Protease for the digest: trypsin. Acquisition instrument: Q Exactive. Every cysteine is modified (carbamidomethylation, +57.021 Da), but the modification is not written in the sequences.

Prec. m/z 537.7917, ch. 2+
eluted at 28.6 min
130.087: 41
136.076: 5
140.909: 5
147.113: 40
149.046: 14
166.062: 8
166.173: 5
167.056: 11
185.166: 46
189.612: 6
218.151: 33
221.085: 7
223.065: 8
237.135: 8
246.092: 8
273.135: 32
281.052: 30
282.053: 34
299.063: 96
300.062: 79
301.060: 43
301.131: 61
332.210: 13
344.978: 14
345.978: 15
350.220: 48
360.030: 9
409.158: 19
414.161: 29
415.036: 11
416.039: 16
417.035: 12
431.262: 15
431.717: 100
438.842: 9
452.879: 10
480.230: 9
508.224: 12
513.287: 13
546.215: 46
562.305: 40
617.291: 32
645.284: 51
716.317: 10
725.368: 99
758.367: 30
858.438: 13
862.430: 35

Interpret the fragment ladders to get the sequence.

Precursor m/z 537.7917 at 2+ works out to 1073.569 Da neutral mass.

y series, reading in from the C-terminus, initial value water plus a proton (19.018):
y1 147.113: +128.095 = K
y2 218.151: +71.038 = A
y4 431.262: +213.111 = possibly G + R, or N + V (order not shown)
y5 562.305: +131.043 = M
y6 725.368: +163.063 = Y
y7 862.430: +137.062 = H
End of the y ladder to MH+: 212.15 = possibly L/I + V (order not shown)

b ions, from the N-terminus, starting at a proton (1.007):
b 350.220: +349.213 = a gap (residues unknown)
b 513.287: +163.067 = Y
b 758.367: +245.080 = possibly M + N (order not shown)
Gap between the last b ion and the whole peptide (MH+, less water): 298.20 = a gap (residues unknown)

The complement of y 431.262 lies 114.05 from b 758.367: N
The complement of y 218.151 lies 99.07 from b 758.367: V

Combined: <212.15>HYMNVAK. These steps give only the mass of each gap.

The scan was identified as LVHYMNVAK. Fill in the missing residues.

- LV: calculated 212.152, observed 212.15
Peptide mass: 1073.569 Da (calculated).

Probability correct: 99%
Fragment annotation: 130.087 y1-NH3 | 136.076 immonium Y | 147.113 y1 | 185.166 a2 | 218.151 y2 | 237.135 internal VH | 246.092 internal MN | 273.135 internal HY-CO | 301.131 internal HY | 332.210 b3-H2O | 350.220 b3 | 409.158 internal YMN | 431.262 y4 | 431.717 y7++ | 508.224 internal YMNV | 513.287 b4 | 546.215 internal HYMN | 562.305 y5 | 725.368 y6 | 758.367 b6 | 862.430 y7